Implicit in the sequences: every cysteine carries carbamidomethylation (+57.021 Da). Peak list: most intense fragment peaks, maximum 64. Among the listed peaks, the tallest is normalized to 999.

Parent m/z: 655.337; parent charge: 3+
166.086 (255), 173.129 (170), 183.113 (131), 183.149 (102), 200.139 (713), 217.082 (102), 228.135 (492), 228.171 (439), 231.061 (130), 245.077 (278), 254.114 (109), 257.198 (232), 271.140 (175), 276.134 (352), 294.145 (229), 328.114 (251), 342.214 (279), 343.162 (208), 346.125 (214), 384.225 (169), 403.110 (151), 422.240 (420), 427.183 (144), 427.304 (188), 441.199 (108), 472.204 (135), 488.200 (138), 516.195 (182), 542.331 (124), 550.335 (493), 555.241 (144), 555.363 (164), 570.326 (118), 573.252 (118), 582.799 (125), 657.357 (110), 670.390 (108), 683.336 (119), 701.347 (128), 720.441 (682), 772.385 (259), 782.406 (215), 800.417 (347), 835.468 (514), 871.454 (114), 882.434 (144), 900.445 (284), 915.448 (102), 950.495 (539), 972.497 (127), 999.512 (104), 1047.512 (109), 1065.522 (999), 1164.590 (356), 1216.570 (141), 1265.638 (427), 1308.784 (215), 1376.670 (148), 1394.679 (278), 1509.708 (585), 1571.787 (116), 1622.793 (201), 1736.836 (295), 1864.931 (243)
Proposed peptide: VKNLDETVDDDGLKKQF - very high, 99%
PTMs: none
Molecular formula: C85H138N22O31
Calculated mass: 1962.9898 Da
Explained intensity: 75%
Bonds covered: 15 of 16
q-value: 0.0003
Measured neutral mass: 1962.989 Da
Assignments: 166.086 = y1, 200.139 = int(NL-CO), 217.082 = int(DE-CO), 228.135 = int(NL), 228.171 = b2, 231.061 = int(DD), 245.077 = int(DE), 257.198 = int(KK), 276.134 = y2-H2O, 294.145 = y2, 328.114 = int(DET-H2O), 342.214 = b3, 343.162 = int(NLD), 346.125 = int(DET), 403.110 = int(DDDG), 422.240 = y3, 427.304 = int(GLKK), 472.204 = int(NLDE), 542.331 = a5, 550.335 = y4, 570.326 = b5, 582.799 = y10++, 720.441 = y6, 782.406 = b7-H2O, 800.417 = b7, 835.468 = y7, 950.495 = y8, 1047.512 = y9-H2O, 1065.522 = y9, 1164.590 = y10, 1265.638 = y11, 1376.670 = y12-H2O, 1394.679 = y12, 1509.708 = y13, 1622.793 = y14, 1736.836 = y15, 1864.931 = y16

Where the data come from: The biological source of the sample is Caenorhabditis elegans. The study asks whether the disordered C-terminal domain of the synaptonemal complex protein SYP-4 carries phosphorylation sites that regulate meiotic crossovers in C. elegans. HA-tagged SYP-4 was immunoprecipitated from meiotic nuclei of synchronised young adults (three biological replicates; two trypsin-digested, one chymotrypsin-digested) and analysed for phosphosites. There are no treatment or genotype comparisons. Experimental condition: strain: syp-4::ha(ie29); gfp::cosa-1(meIs8); genotype: HA-tagged SYP-4, GFP-tagged COSA-1; material: meiotic nuclei from germline; time: young adult (48 hours after L1); medium: peptone-enriched nematode growth medium with E. coli OP50; treatment: bait: anti-HA antibody (SYP-4::HA); extract: anti-HA immunoprecipitation, in-gel digestion. enzyme=chymotrypsin.